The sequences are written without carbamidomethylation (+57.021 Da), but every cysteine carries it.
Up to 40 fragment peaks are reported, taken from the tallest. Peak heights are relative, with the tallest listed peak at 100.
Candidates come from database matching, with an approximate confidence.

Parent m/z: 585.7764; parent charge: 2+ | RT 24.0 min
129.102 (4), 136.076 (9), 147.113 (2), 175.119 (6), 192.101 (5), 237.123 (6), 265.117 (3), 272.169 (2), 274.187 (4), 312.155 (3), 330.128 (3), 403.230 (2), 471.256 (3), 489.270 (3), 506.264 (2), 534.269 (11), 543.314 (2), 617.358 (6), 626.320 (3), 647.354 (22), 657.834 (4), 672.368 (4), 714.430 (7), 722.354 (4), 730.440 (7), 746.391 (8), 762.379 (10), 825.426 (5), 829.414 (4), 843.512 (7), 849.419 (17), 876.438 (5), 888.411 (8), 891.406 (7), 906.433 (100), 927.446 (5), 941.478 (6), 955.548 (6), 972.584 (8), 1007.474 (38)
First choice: YTGSDLMEVR (0.99)
Mods: none | Formula: C49H79N13O18S | Precursor mass error: -0.4 ppm | Explained intensity: 64% | Backbone bonds with an ion: 9 of 9 | Source protein: Carbamoyl phosphate synthase arginine-specific large chain, chloroplastic (CHLRE_08g358580v5, A0A2K3DGA4) | Location: 584-593
What each peak is:
ion	m/z
y8	906.433
y9	1007.474
y5	647.354
y7	849.419
y4	534.269
y6	762.379
imm Y	136.076
a2	237.123
y1	175.119
y2	274.187
b2	265.117
y3	403.230

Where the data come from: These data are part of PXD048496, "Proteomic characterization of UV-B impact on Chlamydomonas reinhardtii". Organism: Chlamydomonas reinhardtii. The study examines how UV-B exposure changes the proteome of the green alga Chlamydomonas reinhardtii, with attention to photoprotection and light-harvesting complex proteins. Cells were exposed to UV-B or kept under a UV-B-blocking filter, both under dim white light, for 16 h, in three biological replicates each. Sample conditions: material: cells, membrane-enriched pellet; treatment: UV-B; time: 16 h; medium: High Salt Medium. The enzyme used for digestion was trypsin. Acquired on Q Exactive HF.